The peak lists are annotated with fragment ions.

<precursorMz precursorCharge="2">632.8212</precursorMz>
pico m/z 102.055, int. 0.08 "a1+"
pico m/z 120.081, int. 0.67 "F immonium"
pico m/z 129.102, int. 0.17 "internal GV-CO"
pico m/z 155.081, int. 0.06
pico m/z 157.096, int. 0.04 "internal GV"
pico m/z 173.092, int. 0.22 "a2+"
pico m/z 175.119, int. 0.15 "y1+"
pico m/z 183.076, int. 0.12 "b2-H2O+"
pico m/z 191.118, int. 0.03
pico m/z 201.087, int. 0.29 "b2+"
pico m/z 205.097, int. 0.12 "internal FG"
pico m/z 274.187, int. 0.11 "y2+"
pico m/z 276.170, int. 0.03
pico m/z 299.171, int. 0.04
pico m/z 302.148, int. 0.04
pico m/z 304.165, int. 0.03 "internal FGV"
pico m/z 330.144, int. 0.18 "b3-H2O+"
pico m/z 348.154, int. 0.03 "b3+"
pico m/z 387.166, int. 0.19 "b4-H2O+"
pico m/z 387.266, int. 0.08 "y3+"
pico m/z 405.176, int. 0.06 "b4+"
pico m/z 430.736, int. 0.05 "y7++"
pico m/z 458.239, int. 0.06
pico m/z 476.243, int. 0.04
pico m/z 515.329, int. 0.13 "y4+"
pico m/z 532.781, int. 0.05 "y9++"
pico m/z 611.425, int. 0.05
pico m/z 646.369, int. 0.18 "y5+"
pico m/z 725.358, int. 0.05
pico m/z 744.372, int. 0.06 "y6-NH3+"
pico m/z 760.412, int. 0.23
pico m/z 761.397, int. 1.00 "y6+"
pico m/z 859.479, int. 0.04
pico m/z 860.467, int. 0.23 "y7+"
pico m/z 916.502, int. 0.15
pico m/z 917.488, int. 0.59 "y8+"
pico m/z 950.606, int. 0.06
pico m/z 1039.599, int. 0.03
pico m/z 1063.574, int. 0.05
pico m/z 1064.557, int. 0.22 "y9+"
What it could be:
#1 EAFGVN[Deamidated]MQIVR, very high
Chemical formula: C55H89N15O17S; Monoisotopic mass: 1263.6282 Da; Share of listed intensity explained: 84%; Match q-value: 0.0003

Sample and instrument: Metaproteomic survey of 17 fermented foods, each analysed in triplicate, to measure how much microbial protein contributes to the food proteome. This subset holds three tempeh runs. Conditions of this sample: material: tempeh; extract: SDS lysate, S-Trap tryptic peptides. Digestion enzyme: trypsin. The measurements used Orbitrap Exploris 480 as the mass spectrometer and HCD for fragmentation.